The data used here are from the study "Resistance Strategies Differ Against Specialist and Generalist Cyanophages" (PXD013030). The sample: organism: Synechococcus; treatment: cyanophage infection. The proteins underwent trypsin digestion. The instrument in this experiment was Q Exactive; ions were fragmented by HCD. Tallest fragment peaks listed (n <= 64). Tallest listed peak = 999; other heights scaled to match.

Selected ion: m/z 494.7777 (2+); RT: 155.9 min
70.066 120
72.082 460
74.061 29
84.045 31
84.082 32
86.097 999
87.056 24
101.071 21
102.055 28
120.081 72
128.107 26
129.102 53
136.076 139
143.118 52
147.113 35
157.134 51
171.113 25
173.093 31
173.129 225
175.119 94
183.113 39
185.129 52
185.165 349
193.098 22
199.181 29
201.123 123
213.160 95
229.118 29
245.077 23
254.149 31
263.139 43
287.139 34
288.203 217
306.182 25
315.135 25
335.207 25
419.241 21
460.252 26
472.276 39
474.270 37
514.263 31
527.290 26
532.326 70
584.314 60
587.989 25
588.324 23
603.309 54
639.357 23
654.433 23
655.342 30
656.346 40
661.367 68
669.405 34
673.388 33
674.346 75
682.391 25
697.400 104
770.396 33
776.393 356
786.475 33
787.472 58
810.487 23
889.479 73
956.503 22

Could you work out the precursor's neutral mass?
Multiplying (m/z − 1.00728) by 2 gives a neutral mass of 987.541 Da.

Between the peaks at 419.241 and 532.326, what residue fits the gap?
The gap comes to 113.085. The residue that fits is leucine or isoleucine (L/I), residue mass 113.084.

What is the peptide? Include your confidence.
VLDELRPF
Conf.: 99%

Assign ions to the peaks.
70.066 [imm. P], 72.082 [imm. V], 84.045 [imm. E-H2O], 86.097 [imm. L/I], 102.055 [imm. E], 120.081 [imm. F], 185.165 [a2], 201.123 [int LD-CO], 213.160 [b2], 229.118 [int LD], 245.077 [int DE], 263.139 [y2], 419.241 [y3], 514.263 [int DELR], 532.326 [y4], 661.367 [y5], 776.393 [y6], 889.479 [y7]

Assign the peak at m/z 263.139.
m/z 263.139 is identified as y2, representing the last 2 residues (PF), charge 1+.

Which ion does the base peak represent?
The signal at m/z 86.097 is annotated imm. L/I: the immonium ion of leucine or isoleucine.

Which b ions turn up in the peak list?
b2.